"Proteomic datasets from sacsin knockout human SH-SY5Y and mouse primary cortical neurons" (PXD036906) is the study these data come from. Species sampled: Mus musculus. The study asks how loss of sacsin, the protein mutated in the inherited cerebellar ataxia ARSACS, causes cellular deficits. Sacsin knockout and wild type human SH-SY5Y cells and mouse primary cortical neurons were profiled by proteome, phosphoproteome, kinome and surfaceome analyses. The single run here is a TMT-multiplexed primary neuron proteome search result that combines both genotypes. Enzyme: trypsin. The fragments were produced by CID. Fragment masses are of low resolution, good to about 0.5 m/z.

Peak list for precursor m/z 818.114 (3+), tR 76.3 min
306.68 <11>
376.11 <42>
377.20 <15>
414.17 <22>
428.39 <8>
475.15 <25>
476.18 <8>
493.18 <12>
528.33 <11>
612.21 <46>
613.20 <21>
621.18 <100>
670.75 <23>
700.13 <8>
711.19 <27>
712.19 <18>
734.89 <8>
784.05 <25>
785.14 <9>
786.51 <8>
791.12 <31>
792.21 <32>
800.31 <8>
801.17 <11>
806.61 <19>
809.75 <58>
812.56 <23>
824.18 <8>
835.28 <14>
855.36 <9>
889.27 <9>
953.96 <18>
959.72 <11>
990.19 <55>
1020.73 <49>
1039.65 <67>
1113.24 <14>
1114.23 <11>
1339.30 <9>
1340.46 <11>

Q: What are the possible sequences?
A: [TMT6plex]-ALPSADAEANAVC[Carbamidomethyl]EIVHVK[TMT6plex]
Estimated probability: 99%
Other contenders: none

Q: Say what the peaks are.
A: b11^2 621.18; y3 612.21; y1 376.11; y4 711.19; b6 784.05; y2 475.15; b12^2 670.75; b2 414.17; y3 M+1 613.20; y1 M+1 377.20; y7 1113.24; y13^2 835.28; b3-18 493.18; y3^2 306.68; b9^2 528.33; y7 M+1 1114.23; b6 M+1 785.14; b7 855.36; b12 1339.30; y5 824.18; y9^3 or b7^2 428.39; y11^2 734.89; y2 M+1 476.18